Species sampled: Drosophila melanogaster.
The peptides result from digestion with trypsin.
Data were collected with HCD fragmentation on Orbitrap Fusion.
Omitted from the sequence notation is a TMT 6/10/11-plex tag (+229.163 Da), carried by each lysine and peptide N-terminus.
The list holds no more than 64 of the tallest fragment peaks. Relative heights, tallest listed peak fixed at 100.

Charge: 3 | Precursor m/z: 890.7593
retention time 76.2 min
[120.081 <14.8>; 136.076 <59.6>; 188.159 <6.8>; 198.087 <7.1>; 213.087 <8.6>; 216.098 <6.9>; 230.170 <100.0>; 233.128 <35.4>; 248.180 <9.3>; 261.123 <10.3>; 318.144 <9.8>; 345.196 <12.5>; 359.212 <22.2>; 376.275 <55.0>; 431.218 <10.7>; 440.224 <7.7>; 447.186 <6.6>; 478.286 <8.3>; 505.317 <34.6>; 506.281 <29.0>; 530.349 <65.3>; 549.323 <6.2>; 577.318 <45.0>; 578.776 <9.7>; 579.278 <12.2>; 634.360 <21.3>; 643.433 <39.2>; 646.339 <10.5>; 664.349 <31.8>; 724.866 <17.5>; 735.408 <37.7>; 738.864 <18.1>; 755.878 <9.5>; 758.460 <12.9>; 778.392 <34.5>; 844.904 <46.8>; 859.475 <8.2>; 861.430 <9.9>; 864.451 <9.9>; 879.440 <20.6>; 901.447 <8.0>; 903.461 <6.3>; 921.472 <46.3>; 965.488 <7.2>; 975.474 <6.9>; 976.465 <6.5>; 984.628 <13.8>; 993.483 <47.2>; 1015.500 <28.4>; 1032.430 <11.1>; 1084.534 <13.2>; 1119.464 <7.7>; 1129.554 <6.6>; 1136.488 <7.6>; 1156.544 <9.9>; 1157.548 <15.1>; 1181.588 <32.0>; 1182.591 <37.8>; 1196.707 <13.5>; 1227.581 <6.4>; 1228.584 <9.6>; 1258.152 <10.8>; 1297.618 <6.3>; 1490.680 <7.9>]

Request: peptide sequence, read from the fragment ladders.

Precursor: m/z 890.7593; charge: 3+; neutral mass: 2669.256 Da.

The y-ion series, read from the C-terminus, with a start of 19.018 (water plus a proton):
y1 376.275: +357.257 = K(+229.16)
y2 505.317: +129.042 = E
y3 634.360: +129.043 = E
y4 735.408: +101.048 = T
y5 864.451: +129.043 = E
y6 921.472: +57.021 = G
y7 1084.534: +163.062 = Y
y8 1181.588: +97.054 = P
Last y -> MH+ (whole peptide): 1488.68 = a gap, not read here

For the b series, read from the N-terminus and start from a proton (1.007):
b1 359.212: +358.205 = E with the terminal +229.16
b2 506.281: +147.069 = F
b3 577.318: +71.037 = A
b4 664.349: +87.031 = S
b5 778.392: +114.043 = N
b6 879.440: +101.048 = T
b7 993.483: +114.043 = N
b8 1156.544: +163.061 = Y
b9 1227.581: +71.037 = A

Given the precursor mass, the b ion at 1227.581 and the y ion at 1181.588 break bonds that are 262.10 apart: possibly D + F (order not shown)

What the steps support is EFASNTNYA(262.10 Da)PYGETEEK; they leave the rest open.

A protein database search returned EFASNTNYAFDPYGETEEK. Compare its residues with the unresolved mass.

- FD: calculated 262.095, observed 262.10
Peptide mass: 2669.254 Da (calculated).

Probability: 99%
Peak assignments: imm(F) = 120.081; imm(Y) = 136.076; int. NT-H2O = 198.087; int. DP = 213.087; int. NT = 216.098; whole tag = 230.170; int. PY-CO = 233.128; int. PY = 261.123; int. PYG = 318.144; b1+ = 359.212; y1+ = 376.275; int. PYGE = 447.186; a2+ = 478.286; y2+ = 505.317; b2+ = 506.281; a3+ = 549.323; b3+ = 577.318; y3+ = 634.360; b4-H2O+ = 646.339; b4+ = 664.349; y4+ = 735.408; b5+ = 778.392; b6-H2O+ = 861.430; y5+ = 864.451; b6+ = 879.440; y6-H2O+ = 903.461; y6+ = 921.472; a7+ = 965.488; b7-H2O+ = 975.474; b7-NH3+ = 976.465; b7+ = 993.483; y7+ = 1084.534; b8+ = 1156.544; y8+ = 1181.588; y8+ isotope = 1182.591; b9+ = 1227.581; b9+ isotope = 1228.584